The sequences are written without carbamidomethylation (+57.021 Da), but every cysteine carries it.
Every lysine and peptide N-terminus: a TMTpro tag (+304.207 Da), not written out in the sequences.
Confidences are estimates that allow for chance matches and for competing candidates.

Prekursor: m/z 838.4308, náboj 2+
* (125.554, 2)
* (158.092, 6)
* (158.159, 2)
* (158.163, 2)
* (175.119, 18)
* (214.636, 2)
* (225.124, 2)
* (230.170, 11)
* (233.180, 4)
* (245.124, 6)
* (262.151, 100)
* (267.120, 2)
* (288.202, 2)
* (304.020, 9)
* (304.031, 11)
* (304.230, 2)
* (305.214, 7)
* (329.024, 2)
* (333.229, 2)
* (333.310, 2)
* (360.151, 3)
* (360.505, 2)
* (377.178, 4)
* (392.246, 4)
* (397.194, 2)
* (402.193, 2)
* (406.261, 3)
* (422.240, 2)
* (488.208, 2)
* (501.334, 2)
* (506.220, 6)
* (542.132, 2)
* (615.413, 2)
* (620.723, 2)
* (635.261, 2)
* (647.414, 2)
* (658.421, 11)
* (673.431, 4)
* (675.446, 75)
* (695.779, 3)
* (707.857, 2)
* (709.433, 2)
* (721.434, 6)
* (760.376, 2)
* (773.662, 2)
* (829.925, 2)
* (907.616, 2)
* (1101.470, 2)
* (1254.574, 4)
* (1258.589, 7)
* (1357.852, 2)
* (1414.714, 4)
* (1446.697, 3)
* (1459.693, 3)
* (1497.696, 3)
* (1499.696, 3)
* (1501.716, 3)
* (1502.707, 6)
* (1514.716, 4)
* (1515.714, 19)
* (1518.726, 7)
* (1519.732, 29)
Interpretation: SGCKEEDSR
Certainty: confident
PTMs: only the fixed ones | Formula: C55[13C]14H116N16[15N]4O25S | Calculated monoisotopic mass: 1674.8492 Da | Precursor mass error: -1.3 ppm | Explained intensity: 38% | Bond coverage: 6 of 8 | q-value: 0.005 | Order not fixed by the main ion series: G2-K4
Assigned peaks: 175.119 (y1), 262.151 (y2), 377.178 (y3), 506.220 (y4), 635.261 (y5), 392.246 (b1), 1414.714 (b7), 707.857 (b7++), 158.092 (y1-NH3), 245.124 (y2-NH3), 360.151 (y3-NH3), 488.208 (y4-H2O), 829.925 (parent-NH3++), 305.214 (intact tag)

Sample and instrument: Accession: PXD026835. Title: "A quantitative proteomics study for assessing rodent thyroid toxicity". Origin (species): Rattus norvegicus. Sample details: strain: Wistar (RjHan:WI), male; material: liver; fraction: 2. Protease for the digest: trypsin. Setup: Q Exactive HF, HCD.